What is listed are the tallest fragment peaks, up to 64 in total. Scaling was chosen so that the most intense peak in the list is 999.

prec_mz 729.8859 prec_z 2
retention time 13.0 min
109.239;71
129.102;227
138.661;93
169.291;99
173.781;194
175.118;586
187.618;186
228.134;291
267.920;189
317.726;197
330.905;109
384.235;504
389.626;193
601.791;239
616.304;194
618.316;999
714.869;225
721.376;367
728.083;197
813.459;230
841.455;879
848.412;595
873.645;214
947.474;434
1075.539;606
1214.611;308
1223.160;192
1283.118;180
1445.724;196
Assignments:
  175.118 y1
  228.134 b2
  384.235 b3
  618.316 y6
  721.376 parent-NH3 2+
  813.459 a7
  841.455 b7
  848.412 y8
  947.474 y9
  1075.539 y10
  1214.611 y11-NH3
Best match: VQRQVTEPTSSAR, probability 99%
Mods: none
Chemical formula: C59H103N21O22
Calculated mass: 1457.7587 Da
Mass error: -1.0 ppm
Intensity explained: 64%
Observed mass: 1457.757 Da

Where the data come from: Recorded for this sample: run type: standard. Fragment ions were generated by HCD. The sample consists of synthetic peptides.